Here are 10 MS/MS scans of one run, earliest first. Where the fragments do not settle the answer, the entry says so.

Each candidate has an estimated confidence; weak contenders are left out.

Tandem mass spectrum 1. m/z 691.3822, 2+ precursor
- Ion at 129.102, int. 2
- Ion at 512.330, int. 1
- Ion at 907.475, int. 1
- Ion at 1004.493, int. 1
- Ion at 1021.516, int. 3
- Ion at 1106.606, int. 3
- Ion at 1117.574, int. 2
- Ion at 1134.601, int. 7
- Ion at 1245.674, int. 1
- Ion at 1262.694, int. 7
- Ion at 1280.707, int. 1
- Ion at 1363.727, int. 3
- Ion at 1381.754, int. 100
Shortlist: {"RLNKHEENLKT": 0.99}
Molecular formula: C58H100N20O19
Precursor error: +1.8 ppm
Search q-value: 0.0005
Stretches of unproven order: R1-K4, H5-E7
Identified fragments:
512.33	b4+
907.48	b7+
1004.49	b8-NH3+
1021.52	b8+
1106.61	a9+
1117.57	b9-NH3+
1134.60	b9+
1245.67	b10-NH3+
1262.69	b10+
1381.75	prec+

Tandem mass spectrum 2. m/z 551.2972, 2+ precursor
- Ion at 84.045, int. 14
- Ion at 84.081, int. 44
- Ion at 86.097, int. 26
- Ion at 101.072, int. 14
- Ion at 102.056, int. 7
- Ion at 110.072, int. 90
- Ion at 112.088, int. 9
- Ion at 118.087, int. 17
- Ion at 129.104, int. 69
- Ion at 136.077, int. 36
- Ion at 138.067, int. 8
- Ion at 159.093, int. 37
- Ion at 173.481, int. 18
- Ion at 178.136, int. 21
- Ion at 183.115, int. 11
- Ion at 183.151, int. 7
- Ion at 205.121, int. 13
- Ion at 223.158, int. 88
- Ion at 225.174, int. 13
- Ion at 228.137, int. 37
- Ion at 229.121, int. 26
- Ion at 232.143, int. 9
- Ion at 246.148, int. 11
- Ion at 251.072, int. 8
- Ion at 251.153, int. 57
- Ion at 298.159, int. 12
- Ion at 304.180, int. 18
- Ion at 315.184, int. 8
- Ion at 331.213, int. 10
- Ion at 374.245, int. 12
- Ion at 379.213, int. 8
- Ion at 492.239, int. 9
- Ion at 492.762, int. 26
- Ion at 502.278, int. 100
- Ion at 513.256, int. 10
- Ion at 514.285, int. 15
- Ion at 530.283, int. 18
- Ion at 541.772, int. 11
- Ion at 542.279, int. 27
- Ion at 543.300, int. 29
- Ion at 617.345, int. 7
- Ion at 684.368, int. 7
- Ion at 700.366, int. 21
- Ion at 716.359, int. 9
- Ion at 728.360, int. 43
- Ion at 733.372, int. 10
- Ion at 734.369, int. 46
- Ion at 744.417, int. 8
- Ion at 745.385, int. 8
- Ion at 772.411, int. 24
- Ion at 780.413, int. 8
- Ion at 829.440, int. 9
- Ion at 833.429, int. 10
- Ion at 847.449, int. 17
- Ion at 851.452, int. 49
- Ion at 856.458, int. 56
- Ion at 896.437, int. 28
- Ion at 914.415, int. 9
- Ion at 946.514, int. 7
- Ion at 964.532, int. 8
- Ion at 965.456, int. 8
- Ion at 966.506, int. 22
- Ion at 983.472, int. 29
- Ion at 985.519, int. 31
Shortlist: {"HIAGYWKQV": 0.99}
Molecular formula: C53H76N14O12
Precursor error: +2.8 ppm
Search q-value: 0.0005
Stretches of unproven order: none
Identified fragments:
84.05	imm Q-NH3
84.08	imm K-NH3
86.10	imm L/I
101.07	imm Q
110.07	imm H
118.09	y1+
136.08	imm Y
159.09	imm W
223.16	a2+
228.14	y2-H2O+
229.12	y2-NH3+
246.15	y2+
251.15	b2+
304.18	b3-H2O+
315.18	int. WK
374.25	y3+
379.21	b4+
492.76	b8++
514.29	a5+
542.28	b5+
543.30	y4-NH3+
700.37	a6+
728.36	b6+
780.41	y6+
851.45	y7+
856.46	b7+
964.53	y8+
966.51	b8-H2O+

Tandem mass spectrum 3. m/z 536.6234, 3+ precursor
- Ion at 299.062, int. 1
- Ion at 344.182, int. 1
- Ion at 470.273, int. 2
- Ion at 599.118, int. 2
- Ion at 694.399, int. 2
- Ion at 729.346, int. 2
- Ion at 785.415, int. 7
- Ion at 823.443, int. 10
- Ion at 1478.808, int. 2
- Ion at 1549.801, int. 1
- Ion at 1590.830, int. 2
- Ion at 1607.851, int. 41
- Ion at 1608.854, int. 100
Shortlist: {"RLAELSDYRRLSE": 0.60}
Identified fragments:
470.27	b4+
785.42	b7+
823.44	y6+
1607.85	prec+

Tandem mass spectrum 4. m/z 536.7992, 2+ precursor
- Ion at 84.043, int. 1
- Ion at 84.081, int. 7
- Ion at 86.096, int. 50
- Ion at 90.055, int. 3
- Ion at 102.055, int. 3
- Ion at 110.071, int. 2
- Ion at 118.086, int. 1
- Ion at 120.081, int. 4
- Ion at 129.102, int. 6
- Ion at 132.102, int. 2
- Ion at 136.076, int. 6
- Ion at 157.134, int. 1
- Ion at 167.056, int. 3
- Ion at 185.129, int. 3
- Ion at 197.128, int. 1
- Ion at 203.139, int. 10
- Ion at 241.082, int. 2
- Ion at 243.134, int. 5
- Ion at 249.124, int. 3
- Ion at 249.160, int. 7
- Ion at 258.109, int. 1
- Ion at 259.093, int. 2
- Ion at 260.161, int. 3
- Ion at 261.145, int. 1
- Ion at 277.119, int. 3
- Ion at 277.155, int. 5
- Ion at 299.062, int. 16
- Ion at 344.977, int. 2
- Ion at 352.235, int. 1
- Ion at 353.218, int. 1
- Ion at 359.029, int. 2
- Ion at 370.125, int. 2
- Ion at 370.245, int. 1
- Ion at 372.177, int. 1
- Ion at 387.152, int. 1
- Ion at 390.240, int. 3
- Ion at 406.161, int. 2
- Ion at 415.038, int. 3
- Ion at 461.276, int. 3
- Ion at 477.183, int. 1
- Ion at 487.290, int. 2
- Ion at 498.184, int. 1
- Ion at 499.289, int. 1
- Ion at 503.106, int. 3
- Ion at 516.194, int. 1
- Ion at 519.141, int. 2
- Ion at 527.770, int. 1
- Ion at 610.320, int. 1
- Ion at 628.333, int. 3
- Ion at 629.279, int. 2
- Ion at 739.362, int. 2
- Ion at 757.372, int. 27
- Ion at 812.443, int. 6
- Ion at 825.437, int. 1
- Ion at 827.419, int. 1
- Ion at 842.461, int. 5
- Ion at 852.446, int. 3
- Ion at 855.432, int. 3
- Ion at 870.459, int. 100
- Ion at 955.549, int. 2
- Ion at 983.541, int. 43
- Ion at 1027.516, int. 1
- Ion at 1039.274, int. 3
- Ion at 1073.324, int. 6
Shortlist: {"KLQEEELLA": 0.99}
Molecular formula: C47H81N11O17
Precursor error: +2.5 ppm
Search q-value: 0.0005
Stretches of unproven order: K1-Q3
Identified fragments:
84.04	imm E-H2O
84.08	imm K-NH3
86.10	imm L/I
90.06	y1+
102.06	imm E
185.13	y2-H2O+
203.14	y2+
241.08	int. EE-H2O
243.13	int. EL
258.11	int. QE
259.09	int. EE
352.24	b3-H2O+
353.22	b3-NH3+
370.25	b3+
372.18	int. EEL
387.15	int. QEE
499.29	b4+
516.19	int. QEEE
610.32	b5-H2O+
628.33	b5+
739.36	b6-H2O+
757.37	b6+
842.46	a7+
852.45	b7-H2O+
870.46	b7+
955.55	a8+
983.54	b8+

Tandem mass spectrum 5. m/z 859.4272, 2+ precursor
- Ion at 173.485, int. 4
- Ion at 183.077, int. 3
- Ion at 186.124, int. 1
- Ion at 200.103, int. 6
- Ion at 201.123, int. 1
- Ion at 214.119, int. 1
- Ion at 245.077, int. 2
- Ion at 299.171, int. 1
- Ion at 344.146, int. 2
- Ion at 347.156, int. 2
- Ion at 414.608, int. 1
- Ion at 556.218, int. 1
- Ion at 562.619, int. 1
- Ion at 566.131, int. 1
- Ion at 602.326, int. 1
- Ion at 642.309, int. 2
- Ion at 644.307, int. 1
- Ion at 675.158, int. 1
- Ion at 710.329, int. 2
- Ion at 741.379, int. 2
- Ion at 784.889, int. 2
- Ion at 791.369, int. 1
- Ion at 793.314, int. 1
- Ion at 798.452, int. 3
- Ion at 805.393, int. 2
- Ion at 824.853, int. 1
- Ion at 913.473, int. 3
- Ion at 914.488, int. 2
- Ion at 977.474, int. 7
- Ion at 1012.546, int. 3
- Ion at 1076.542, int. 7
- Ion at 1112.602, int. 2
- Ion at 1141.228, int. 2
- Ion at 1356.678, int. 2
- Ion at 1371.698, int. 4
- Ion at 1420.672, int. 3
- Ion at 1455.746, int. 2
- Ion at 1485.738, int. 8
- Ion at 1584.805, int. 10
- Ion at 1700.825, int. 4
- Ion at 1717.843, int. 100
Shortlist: {"AQVDEVVDIM(+15.99)RVNVD": 0.99}
Molecular formula: C71H120N20O27S
Precursor error: +2.7 ppm
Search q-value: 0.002
Stretches of unproven order: A1-Q2, D4-V6, D8-M10, R11-V12
Identified fragments:
183.08	b2-NH3+
200.10	b2+
299.17	b3+
344.15	int. VDE
347.16	y3+
602.33	y5+
642.31	b6+
741.38	b7+
798.45	y7-CH4SO+
913.47	y8-CH4SO+
977.47	y8+
1012.55	y9-CH4SO+
1076.54	y9+
1371.70	b12+
1485.74	b13+
1584.81	b14+
1717.84	prec+

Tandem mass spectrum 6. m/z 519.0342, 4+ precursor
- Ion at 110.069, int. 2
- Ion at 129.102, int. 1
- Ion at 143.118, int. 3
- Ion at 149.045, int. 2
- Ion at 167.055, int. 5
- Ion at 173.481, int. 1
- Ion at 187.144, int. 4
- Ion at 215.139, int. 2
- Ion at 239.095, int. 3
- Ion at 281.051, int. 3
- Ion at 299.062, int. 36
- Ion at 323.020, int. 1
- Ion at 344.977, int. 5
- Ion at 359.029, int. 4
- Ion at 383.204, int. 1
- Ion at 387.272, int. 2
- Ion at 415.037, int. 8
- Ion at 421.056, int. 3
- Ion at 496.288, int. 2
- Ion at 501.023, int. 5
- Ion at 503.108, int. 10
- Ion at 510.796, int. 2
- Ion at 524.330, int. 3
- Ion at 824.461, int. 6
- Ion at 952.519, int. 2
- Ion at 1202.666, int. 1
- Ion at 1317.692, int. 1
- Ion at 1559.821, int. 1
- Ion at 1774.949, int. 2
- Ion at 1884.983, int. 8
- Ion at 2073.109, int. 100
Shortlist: {"GLQSKIEDHLDEAIHVLR": 0.90}
Molecular formula: C90H149N27O29
Precursor error: +3.0 ppm
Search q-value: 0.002
Stretches of unproven order: G1-Q3, S4-K5, I6-E7, H9-L10, D11-I14, V16-R18
Identified fragments:
143.12	a2+
387.27	y3+
496.29	b5-H2O+
524.33	y4+
952.52	y8+
1202.67	y10+
1317.69	y11+
1559.82	y13+
1774.95	y15+
1884.98	y16-H2O+
2073.11	prec+

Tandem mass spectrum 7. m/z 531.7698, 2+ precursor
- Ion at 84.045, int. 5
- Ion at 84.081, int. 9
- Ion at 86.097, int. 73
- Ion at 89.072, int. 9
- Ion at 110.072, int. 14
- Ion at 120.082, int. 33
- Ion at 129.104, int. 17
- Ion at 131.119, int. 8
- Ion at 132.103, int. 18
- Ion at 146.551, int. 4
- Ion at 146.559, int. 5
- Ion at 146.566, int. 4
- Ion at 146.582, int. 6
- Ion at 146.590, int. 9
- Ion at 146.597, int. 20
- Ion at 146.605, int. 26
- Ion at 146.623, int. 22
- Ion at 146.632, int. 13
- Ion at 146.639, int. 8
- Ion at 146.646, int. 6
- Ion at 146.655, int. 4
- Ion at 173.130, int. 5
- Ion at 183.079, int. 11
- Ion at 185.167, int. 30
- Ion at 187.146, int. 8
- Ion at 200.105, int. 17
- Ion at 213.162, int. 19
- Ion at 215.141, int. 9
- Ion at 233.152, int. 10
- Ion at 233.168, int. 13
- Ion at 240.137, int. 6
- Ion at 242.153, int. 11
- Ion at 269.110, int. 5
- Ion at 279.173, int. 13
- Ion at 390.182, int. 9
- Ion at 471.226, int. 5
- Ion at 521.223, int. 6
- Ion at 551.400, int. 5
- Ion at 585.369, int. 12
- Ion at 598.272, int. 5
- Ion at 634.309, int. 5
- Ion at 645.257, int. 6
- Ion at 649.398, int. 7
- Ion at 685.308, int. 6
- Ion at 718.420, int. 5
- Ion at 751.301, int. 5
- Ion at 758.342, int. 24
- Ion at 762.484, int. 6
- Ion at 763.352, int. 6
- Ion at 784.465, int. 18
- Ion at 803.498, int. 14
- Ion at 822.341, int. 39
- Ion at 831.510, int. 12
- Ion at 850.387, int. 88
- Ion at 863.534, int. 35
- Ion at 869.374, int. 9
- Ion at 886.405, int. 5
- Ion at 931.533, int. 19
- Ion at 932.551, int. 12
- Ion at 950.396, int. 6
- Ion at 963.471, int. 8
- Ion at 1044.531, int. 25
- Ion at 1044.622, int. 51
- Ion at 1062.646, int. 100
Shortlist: {"VLSEIMHSF": 0.99}
Molecular formula: C48H75N11O14S
Precursor error: +3.3 ppm
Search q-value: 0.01
Stretches of unproven order: H7-F9
Identified fragments:
84.05	imm E-H2O
86.10	imm L/I
110.07	imm H
120.08	imm F
185.17	a2+
213.16	b2+
390.18	y3+
521.22	y4+
634.31	y5+
763.35	y6+
850.39	y7+
963.47	y8+

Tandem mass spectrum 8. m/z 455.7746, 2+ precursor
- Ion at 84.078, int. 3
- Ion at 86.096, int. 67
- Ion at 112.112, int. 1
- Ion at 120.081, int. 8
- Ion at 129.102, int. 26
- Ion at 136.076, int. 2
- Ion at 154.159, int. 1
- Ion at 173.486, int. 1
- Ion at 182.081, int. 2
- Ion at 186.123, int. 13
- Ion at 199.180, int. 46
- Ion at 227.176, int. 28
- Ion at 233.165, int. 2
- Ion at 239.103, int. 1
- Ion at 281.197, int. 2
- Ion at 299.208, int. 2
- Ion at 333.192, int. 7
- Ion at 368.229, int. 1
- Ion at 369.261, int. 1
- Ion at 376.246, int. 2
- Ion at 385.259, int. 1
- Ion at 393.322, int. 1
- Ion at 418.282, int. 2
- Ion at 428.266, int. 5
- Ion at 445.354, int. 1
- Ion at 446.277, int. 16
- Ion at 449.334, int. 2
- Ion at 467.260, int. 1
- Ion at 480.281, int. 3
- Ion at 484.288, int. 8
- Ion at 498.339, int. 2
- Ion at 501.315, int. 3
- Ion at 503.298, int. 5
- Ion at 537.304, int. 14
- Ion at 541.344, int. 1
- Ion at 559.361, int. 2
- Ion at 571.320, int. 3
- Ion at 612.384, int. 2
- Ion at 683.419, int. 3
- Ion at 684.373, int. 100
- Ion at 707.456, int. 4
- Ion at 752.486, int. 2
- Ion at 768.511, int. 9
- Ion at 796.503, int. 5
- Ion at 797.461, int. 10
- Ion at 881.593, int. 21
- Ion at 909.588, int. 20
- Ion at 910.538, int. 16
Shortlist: {"LLFGKIGY": 0.99}
Molecular formula: C46H71N9O10
Precursor error: +2.5 ppm
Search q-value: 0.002
Stretches of unproven order: none
Identified fragments:
86.10	imm L/I
120.08	imm F
136.08	imm Y
182.08	y1+
186.12	int. GK
199.18	a2+
227.18	b2+
239.10	y2+
299.21	int. GKI
333.19	int. FGK
446.28	int. LFGK
480.28	y4+
537.30	y5+
559.36	b5+
684.37	y6+
797.46	y7+
910.54	prec+

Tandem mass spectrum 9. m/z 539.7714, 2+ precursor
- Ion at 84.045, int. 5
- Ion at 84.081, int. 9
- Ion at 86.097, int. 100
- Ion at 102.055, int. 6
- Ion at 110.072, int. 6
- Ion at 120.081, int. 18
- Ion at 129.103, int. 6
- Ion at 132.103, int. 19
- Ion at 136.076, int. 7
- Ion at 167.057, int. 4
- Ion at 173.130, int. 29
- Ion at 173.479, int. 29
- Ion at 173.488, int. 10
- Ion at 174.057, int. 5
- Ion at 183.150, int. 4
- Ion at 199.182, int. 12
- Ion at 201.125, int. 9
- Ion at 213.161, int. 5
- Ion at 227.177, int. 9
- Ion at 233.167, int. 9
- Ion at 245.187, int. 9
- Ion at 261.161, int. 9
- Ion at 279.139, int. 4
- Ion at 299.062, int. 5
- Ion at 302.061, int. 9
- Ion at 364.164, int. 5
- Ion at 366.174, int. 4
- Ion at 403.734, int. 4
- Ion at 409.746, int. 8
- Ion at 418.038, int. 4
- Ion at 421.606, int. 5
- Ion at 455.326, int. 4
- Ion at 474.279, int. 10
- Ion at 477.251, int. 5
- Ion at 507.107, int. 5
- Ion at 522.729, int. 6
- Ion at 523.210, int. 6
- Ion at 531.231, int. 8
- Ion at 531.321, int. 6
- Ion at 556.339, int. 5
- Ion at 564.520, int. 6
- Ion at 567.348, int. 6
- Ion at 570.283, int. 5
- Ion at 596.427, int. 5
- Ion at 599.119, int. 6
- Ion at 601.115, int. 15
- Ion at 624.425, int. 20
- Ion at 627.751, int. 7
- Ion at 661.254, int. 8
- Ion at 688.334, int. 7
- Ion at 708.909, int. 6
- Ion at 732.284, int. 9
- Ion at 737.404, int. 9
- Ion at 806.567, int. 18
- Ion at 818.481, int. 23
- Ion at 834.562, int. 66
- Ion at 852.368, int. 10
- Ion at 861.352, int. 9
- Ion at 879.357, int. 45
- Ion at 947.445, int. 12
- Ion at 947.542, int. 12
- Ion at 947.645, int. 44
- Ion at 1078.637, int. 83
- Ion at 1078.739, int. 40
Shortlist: {"LLTDIEDM(+15.99)L": 0.95}
Molecular formula: C46H79N9O18S
Precursor error: +1.7 ppm
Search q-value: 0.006
Stretches of unproven order: T3-I5, E6-D7
Identified fragments:
84.05	imm E-H2O
86.10	imm L/I
102.06	imm E
132.10	y1+
199.18	a2+
227.18	b2+
279.14	y2+
523.21	y4+
556.34	b5+
852.37	y7+
947.45	b8+
Likely also present: VLLRAAPLLL [z=2] - b2+ 213.16, y2+ 245.19, y4+ 455.33, b6+ 624.43, b8+ 834.56, b9+ 947.65

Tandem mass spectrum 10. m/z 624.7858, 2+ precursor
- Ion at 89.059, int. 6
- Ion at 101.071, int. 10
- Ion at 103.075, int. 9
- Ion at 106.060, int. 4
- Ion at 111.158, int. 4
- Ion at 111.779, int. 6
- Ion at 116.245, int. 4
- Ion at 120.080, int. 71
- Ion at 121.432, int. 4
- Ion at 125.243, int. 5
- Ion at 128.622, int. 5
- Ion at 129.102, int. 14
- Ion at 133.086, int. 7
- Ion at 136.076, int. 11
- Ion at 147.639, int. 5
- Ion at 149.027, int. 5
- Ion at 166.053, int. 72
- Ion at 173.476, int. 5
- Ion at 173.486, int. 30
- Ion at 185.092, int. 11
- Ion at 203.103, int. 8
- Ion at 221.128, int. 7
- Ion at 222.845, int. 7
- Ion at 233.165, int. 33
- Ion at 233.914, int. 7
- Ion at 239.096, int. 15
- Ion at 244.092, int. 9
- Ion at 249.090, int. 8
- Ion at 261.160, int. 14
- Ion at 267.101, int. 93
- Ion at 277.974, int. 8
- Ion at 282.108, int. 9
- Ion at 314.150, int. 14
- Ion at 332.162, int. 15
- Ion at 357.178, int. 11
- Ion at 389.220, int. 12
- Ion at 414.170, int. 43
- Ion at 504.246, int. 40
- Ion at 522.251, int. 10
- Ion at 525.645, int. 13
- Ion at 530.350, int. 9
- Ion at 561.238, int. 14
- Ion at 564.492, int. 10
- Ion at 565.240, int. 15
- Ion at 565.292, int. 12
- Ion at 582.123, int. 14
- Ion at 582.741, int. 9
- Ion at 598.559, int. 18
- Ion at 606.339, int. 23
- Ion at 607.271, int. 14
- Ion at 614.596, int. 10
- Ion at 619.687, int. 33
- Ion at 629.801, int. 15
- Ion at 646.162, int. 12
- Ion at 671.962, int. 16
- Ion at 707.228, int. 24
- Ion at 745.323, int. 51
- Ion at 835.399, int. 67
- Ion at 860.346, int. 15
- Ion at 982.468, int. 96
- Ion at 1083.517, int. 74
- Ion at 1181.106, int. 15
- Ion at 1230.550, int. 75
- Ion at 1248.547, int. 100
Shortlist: {"FLQDPSFFTM(+15.99)": 0.99}
Molecular formula: C59H81N11O17S
Precursor error: +3.0 ppm
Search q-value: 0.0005
Stretches of unproven order: F1-L2, P5-S6
Identified fragments:
101.07	imm Q
120.08	imm F
166.05	y1+
185.09	int. PS
203.10	y2-CH4SO+
233.17	a2+
244.09	int. QD
249.09	y2-H2O+
261.16	b2+
267.10	y2+
314.15	int. PSF-H2O
332.16	int. PSF
357.18	int. LQD
389.22	b3+
414.17	y3+
504.25	b4+
561.24	y4+
745.32	y6+
835.40	b7+
860.35	y7+
982.47	b8+
1083.52	b9+

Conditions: The biological material was derived from Homo sapiens. Proteolytic digestion was not part of the sample preparation. Mass spectrometer used: Orbitrap Fusion.